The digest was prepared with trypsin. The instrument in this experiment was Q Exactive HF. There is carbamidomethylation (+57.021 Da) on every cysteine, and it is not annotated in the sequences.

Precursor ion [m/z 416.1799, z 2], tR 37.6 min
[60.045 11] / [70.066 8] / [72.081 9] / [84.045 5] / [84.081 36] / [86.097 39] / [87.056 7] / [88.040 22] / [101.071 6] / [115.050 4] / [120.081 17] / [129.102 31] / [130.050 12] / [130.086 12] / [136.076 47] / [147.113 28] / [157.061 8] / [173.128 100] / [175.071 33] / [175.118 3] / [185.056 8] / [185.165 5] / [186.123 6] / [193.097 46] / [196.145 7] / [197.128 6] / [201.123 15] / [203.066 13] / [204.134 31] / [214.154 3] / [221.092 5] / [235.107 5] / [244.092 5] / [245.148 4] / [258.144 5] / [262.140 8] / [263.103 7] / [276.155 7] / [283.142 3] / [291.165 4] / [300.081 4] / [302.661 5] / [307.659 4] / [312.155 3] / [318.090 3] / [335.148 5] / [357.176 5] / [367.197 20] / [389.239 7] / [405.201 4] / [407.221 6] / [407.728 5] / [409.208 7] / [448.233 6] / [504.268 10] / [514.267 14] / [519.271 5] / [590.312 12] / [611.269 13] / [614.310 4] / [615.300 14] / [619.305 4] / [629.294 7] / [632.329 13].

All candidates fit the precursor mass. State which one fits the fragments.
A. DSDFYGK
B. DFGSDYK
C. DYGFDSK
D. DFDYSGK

A. The matched b and y ions number 7 for A, 2 for B, 1 for C and 4 for D.

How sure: confident, 99%
Peak annotations:
60.045	imm S
84.081	imm K-NH3
88.040	a1
120.081	imm F
129.102	y1-H2O
130.086	y1-NH3
136.076	imm Y
147.113	y1
175.071	a2
185.056	b2-H2O
186.123	y2-H2O
203.066	b2
204.134	y2
300.081	b3-H2O
318.090	b3
367.197	y3
514.267	y4
629.294	y5